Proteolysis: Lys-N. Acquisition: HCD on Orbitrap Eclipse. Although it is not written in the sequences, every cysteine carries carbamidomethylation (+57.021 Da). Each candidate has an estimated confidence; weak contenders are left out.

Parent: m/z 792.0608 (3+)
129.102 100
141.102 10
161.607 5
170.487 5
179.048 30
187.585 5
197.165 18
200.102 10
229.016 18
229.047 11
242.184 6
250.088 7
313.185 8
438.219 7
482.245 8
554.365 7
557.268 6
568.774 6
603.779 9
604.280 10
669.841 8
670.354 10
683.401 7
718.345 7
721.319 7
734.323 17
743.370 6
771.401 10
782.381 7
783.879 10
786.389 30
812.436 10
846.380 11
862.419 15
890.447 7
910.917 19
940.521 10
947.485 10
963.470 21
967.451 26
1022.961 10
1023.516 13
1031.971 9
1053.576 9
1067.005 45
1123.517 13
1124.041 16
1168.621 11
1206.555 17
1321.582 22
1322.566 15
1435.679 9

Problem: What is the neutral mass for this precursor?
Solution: A neutral mass of 2373.161 Da follows from (m/z − 1.00728) × 3.

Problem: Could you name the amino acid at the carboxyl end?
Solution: Cysteine, C.

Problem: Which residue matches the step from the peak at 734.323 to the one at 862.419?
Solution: The observed gap, 128.096, agrees with the residue mass of lysine (K), 128.095.

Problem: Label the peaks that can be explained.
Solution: 179.05 y(1), 250.09 y(2), 734.32 y(6), 862.42 y(7), 963.47 y(8), 482.25 y(8)^2, 1206.56 y(10), 603.78 y(10)^2, 1321.58 y(11), 846.38 y(14)^2, 910.92 y(15)^2, 967.45 y(16)^2, 1067.01 y(18)^2, 1123.52 y(19)^2, 242.18 b(2), 554.37 b(5), 683.40 b(6), 812.44 b(7), 940.52 b(8), 1053.58 b(9), 1168.62 b(10), 1022.96 y(17)-17^2, 786.39 precursor-17^3, 200.10 int AQ, 313.19 int IAQ, 604.28 y(10)^2+i

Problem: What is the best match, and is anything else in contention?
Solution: KIAQLEEQLDNETKERQAAC - near certain

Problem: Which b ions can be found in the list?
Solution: b2, b5, b6, b7, b8, b9 and b10.

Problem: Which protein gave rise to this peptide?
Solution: Myosin-9 (MYH9, P35579), residues 1815 to 1834.

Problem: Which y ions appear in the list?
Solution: y1, y2, y6, y7, y8, y10, y11, y14, y15, y16, y18 and y19.

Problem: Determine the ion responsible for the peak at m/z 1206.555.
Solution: The peak at m/z 1206.555 is the ion y(10), which here means the last 10 residues (NETKERQAAC), charge 1+.